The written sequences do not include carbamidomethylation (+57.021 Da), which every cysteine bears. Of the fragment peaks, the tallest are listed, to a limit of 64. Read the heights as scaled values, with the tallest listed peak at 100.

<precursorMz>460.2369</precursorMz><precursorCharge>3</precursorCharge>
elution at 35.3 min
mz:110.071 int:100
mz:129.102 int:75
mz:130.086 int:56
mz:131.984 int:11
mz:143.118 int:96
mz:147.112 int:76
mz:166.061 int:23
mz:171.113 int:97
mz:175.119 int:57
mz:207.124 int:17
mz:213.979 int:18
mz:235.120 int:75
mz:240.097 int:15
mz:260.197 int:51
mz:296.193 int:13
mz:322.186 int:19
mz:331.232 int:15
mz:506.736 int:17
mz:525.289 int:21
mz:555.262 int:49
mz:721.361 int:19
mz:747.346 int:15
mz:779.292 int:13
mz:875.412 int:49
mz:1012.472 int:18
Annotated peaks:
| m/z | ion |
|---|---|
| 110.071 | immonium H |
| 171.113 | b2 |
| 143.118 | a2 |
| 147.112 | y1 |
| 129.102 | y1-H2O |
| 235.120 | internal PH |
| 130.086 | y1-NH3 |
| 260.197 | y2 |
| 875.412 | y8 |
| 555.262 | y10²⁺ |
| 1012.472 | y9 |
| 506.736 | y9²⁺ |
| 207.124 | internal PH-CO |
| 747.346 | y7 |
| 331.232 | y3 |
Candidate peptides: {"VAVPHQDDADALK": "confident"}
PTMs: none | Share of listed intensity explained: 79% | Protein match: Flavodoxin-dependent (E)-4-hydroxy-3-methylbut-2-enyl-diphosphate synthase (ispG, A0ACD4B218) | Order not fixed by the main ion series: V1-A2, D7-D10

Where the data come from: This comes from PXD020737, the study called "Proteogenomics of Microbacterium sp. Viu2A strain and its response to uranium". Sample species: Microbacterium sp. Conditions of this sample: strain: Viu2A. Enzyme: trypsin. Spectrometer: Q Exactive HF.